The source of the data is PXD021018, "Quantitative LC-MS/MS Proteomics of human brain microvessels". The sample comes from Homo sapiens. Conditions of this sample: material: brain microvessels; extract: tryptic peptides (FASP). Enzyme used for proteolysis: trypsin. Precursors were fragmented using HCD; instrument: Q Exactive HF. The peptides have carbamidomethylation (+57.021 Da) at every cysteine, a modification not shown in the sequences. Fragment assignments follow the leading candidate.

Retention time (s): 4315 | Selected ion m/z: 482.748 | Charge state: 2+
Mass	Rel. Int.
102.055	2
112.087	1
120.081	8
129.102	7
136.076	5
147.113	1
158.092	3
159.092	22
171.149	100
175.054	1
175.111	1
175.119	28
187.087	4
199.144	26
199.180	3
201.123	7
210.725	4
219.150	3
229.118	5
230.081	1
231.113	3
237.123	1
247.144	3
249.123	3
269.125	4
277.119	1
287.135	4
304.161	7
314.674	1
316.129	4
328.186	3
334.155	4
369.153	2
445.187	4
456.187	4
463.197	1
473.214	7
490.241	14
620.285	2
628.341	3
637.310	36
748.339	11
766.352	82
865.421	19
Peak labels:
y1+ 175.119
y2+ 304.161
y3+ 490.241
y4+ 637.310
y5+ 766.352
y6+ 865.421
b2+ 199.144
b3+ 328.186
y1-NH3+ 158.092
y2-NH3+ 287.135
y3-NH3+ 473.214
y4-NH3+ 620.285
y5-H2O+ 748.339
a2+ 171.149
internal-VE-CO 201.123
internal-VE 229.118
internal-EF-CO 249.123
internal-EF 277.119
internal-WE 316.129
internal-FW 334.155
internal-EFW-H2O 445.187
internal-EFW 463.197
imm E 102.055
imm R-NH3 112.087
imm F 120.081
imm W 159.092
Candidate peptides:
- VVEFWER (0.99)
Chemical formula: C46H65N11O12 | Bonds covered: 6 of 6 | Protein: Sodium- and chloride-dependent GABA transporter 1 (SLC6A1, P30531) | Residues: 189-195 | Species: Homo sapiens | Cleavage: one end was not made by the enzyme